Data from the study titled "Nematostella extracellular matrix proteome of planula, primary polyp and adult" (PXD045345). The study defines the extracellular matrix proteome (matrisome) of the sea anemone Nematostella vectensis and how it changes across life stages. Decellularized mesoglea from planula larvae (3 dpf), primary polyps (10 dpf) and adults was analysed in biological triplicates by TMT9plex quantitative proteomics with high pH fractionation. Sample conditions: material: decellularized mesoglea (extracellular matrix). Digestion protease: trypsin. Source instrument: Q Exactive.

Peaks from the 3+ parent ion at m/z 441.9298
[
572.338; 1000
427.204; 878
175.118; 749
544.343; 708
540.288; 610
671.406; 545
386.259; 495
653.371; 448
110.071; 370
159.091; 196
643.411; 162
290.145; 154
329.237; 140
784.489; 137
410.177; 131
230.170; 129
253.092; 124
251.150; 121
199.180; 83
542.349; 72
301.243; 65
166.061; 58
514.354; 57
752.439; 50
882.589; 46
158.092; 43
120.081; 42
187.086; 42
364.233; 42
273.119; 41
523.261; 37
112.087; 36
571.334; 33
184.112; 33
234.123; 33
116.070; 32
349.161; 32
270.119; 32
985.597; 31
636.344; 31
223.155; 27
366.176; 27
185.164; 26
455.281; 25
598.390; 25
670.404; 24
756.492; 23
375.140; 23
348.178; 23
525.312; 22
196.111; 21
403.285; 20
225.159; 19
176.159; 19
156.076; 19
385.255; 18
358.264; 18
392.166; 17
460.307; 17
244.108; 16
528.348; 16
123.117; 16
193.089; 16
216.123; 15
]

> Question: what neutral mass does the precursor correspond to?
The calculation (m/z − 1.00728) × 3 returns 1322.768 Da.

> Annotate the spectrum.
[(175.118, "y1"), (290.145, "y2"), (427.204, "y3"), (540.288, "y4"), (653.371, "y5"), (752.439, "y6"), (329.237, "b1"), (386.259, "b2"), (572.338, "b3"), (671.406, "b4"), (784.489, "b5"), (158.092, "y1-NH3"), (273.119, "y2-NH3"), (410.177, "y3-NH3"), (523.261, "y4-NH3"), (636.344, "y5-NH3"), (301.243, "a1"), (358.264, "a2"), (544.343, "a3"), (643.411, "a4"), (756.492, "a5"), (223.155, "int IH-CO"), (244.108, "int GW"), (251.150, "int IH"), (253.092, "int HD"), (364.233, "int LIH"), (366.176, "int IHD"), (110.071, "imm. H"), (112.087, "imm. R-NH3"), (159.091, "imm. W"), (230.170, "cleaved tag")]

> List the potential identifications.
[+229.1629]-VGWVLIHDR
Reliability: almost certain

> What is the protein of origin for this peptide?
Tyrosine aminotransferase (NEMVEDRAFT_v1g207788, A7S6Z0), residues 261 to 269.

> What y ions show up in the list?
y1, y2, y3, y4, y5 and y6.